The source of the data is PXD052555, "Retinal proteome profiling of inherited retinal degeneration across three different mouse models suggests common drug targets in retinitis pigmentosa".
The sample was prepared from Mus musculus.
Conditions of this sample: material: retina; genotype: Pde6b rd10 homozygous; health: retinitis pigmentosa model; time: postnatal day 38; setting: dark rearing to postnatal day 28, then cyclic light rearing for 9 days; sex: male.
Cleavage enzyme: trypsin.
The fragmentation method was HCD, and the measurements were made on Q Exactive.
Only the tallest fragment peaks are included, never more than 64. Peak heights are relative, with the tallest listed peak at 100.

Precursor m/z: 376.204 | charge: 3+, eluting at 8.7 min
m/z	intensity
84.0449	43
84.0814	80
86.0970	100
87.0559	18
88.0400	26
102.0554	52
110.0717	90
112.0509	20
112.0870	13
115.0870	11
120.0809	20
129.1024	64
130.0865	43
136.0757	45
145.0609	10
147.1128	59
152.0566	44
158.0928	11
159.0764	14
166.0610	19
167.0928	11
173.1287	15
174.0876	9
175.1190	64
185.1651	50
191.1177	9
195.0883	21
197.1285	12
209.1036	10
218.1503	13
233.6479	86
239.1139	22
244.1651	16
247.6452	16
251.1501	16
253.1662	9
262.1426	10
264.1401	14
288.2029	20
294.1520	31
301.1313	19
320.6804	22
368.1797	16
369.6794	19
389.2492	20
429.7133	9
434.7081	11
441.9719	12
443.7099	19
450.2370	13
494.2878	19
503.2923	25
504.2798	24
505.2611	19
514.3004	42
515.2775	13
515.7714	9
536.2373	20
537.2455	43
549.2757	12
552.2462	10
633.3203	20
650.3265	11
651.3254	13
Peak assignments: 175.1190 [y1] | 288.2029 [y2] | 389.2492 [y3] | 504.2798 [y4] | 633.3203 [y5] | 494.2878 [b4] | 247.6452 [b4++] | 369.6794 [b6++] | 158.0928 [y1-NH3] | 253.1662 [b2-NH3] | 84.0449 [immonium E-H2O] | 86.0970 [immonium L/I] | 88.0400 [immonium D] | 102.0554 [immonium E] | 110.0717 [immonium H] | 112.0870 [immonium R-NH3]
What it could be:
  LRSHEDTLR | firm, 99%
Mods: none
Formula: C46H79N17O16
Share of listed intensity explained: 33%
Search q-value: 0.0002
Taxon: Mus musculus